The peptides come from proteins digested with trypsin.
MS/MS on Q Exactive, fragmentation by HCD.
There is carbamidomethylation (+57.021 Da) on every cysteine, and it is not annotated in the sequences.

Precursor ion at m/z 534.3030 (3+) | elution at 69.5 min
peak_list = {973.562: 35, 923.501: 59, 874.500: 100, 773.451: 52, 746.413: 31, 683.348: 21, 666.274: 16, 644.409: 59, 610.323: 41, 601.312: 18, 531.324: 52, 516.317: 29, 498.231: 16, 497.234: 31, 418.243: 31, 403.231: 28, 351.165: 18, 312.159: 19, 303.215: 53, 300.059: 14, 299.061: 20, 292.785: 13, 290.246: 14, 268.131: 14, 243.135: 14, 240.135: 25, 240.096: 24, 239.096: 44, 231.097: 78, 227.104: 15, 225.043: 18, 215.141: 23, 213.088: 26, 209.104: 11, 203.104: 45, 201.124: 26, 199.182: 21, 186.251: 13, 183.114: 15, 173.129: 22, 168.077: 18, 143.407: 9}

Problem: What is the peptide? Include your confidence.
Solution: QGVTEIVTEILDRK, almost certain, 99%

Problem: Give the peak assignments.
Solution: 303.215 y2 +RK, 418.243 y3 +D, 531.324 y4 +L, 644.409 y5 +I, 773.451 y6 +E, 874.500 y7 +T, 973.562 y8 +V, 168.077 b2-H2O, 268.131 b3-NH3, 497.234 b5-H2O, 610.323 b6-H2O